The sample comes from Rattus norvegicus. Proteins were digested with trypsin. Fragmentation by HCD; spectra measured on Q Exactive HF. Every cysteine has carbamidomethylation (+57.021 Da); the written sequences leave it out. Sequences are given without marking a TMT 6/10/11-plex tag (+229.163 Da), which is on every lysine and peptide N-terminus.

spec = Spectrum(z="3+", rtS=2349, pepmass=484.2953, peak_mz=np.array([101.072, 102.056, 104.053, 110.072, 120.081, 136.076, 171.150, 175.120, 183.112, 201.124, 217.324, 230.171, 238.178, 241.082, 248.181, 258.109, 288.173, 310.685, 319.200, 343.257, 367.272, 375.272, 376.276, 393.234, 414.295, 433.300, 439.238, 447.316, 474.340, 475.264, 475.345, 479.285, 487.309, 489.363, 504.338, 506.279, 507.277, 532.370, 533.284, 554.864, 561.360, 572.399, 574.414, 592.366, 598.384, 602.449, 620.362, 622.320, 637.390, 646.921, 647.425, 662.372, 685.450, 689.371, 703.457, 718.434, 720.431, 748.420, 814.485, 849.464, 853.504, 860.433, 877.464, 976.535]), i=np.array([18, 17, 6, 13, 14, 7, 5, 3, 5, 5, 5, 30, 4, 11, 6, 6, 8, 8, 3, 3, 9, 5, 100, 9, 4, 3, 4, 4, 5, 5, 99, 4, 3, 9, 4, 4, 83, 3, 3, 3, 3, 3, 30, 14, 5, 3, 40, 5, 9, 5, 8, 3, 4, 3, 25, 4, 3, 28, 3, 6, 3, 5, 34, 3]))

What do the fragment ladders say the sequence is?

Charge 3+ and m/z 484.2953 put the neutral mass of the precursor at 1449.864 Da.

y series | from C-terminus | start H2O + H+ (19.018):
y1 376.276: +357.258 = K(+229.16)
y2 475.345: +99.069 = V
y3 574.414: +99.069 = V
y4 703.457: +129.043 = E
Remainder from the last y ion to MH+: 747.41 = a gap, not read here

The b series is read from the N-terminus and starts from a proton (1.007):
b1 393.234: +392.227 = Y with the terminal +229.16
b2 507.277: +114.043 = N
b3 620.362: +113.085 = L/I
b4 748.420: +128.058 = Q
b5 877.464: +129.044 = E
b6 976.535: +99.071 = V
Interval from the last b ion to the full peptide (MH+ less H2O): 456.33 = a gap that could be K(+229.16) + V

Match = YNLQEVVK, mass (calc.) = 1449.860 Da. Note that the steps do not separate L from I.

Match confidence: high
Fragment matches: [(376.276, "y1"), (475.345, "y2"), (238.178, "y2 2+"), (574.414, "y3"), (703.457, "y4"), (393.234, "b1"), (507.277, "b2"), (620.362, "b3"), (748.420, "b4"), (877.464, "b5"), (976.535, "b6"), (685.450, "y4-H2O"), (814.485, "y5-NH3"), (860.433, "b5-NH3"), (479.285, "a2"), (592.366, "a3"), (849.464, "a5"), (258.109, "internal QE"), (101.072, "imm. Q"), (102.056, "imm. E"), (136.076, "imm. Y"), (230.171, "intact tag")]